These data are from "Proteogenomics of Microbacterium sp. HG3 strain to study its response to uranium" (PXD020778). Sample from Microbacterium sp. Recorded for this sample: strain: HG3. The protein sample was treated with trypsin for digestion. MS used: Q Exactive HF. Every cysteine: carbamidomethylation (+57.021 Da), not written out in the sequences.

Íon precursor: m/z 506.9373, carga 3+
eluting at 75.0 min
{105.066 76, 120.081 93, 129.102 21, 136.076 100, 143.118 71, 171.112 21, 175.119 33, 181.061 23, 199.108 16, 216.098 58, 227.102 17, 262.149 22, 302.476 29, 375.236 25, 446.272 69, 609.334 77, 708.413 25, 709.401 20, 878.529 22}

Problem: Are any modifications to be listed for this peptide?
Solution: No modification to report.

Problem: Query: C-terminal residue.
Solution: Arginine, written R.

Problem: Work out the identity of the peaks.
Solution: 136.076: imm Y, 143.118: GI-28 internal, 171.112: GI internal, 175.119: y1, 199.108: PE-28 internal, 216.098: b2, 227.102: PE internal, 262.149: y2, 375.236: y3, 446.272: y4, 609.334: y5, 708.413: y6

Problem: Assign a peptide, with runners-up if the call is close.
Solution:
1. SQPEGAAGIVYALSR (confidence 99%)

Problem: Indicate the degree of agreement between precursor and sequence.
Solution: The error is +4.1 ppm relative to the theoretical m/z of 506.9352.

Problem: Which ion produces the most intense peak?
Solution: What appears at m/z 136.076 is imm Y, namely the immonium ion of tyrosine.

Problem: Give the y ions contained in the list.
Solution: y1, y2, y3, y4, y5 and y6.